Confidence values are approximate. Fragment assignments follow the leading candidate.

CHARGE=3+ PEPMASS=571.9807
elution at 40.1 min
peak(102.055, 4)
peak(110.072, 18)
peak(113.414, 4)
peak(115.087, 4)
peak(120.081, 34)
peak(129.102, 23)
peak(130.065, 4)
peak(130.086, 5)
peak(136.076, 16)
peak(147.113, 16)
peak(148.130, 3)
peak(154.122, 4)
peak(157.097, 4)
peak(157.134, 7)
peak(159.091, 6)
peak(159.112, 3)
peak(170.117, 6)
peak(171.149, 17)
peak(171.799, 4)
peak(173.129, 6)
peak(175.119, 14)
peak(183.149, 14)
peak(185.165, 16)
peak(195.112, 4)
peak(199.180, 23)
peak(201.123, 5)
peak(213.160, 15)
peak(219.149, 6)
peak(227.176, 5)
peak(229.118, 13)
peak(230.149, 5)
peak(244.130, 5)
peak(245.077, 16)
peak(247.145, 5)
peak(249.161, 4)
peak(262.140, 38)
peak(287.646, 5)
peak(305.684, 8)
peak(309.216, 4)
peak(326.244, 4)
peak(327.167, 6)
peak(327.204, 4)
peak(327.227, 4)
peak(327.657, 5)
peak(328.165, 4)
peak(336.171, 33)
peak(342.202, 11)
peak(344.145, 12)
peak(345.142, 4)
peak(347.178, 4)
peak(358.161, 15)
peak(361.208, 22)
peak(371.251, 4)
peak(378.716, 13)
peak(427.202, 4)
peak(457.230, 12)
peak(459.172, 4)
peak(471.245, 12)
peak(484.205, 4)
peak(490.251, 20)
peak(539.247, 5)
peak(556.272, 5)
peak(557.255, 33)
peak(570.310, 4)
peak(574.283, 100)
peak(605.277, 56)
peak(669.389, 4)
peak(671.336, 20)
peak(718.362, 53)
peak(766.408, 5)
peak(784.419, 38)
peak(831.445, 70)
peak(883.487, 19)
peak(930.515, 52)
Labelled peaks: 147.113 [y1 +K]; 262.140 [y2 +D]; 361.208 [y3 +V]; 490.251 [y4 +E]; 605.277 [y5 +D]; 718.362 [y6 +I]; 831.445 [y7 +L]; 930.515 [y8 +V]; 230.149 [b2 +TK]; 574.283 [b5 +TEN]; 287.646 [b5²⁺]; 671.336 [b6 +P]; 336.171 [b6²⁺]; 784.419 [b7 +L]; 883.487 [b8 +V]; 129.102 [y1-H2O]; 130.086 [y1-NH3]; 244.130 [y2-H2O]; 157.097 [b3-H2O²⁺]; 556.272 [b5-H2O]; 557.255 [b5-NH3]; 327.167 [b6-H2O²⁺]; 327.657 [b6-NH3²⁺]; 766.408 [b7-H2O]; 185.165 [LV-CO internal]; 199.180 [LI-CO internal]; 201.123 [ID-CO internal]; 213.160 [LV internal]; 227.176 [LI internal]; 229.118 [ID internal]; 245.077 [DE internal]; 326.244 [LVL internal]; 342.202 [LID internal]; 344.145 [DEV internal]; 345.142 [TEN internal]; 358.161 [IDE internal]; 457.230 [IDEV internal]; 459.172 [DEVD internal]; 471.245 [LIDE internal]; 102.055 [E immonium]
Best hit: TKTENPLVLIDEVDK
Assignment confidence: confident, 99%
Competing matches: none
PTMs: none
Chemical formula: C75H128N18O27
Theoretical neutral mass: 1712.9196 Da
Precursor mass error: +0.4 ppm
Explained intensity: 77%
Bonds covered: 11 of 14
Organism: Mus musculus
Precursor neutral mass: 1712.920 Da

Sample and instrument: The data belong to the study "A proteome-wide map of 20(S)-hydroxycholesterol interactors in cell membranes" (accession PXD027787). The specimen is from Mus musculus. Experimental condition: strain: NIH3T3; material: cell lysate; extract: biotinylated 20(S)-hydroxycholesterol probe pulldown. Proteins were subjected to digestion with trypsin. Acquired with HCD fragmentation.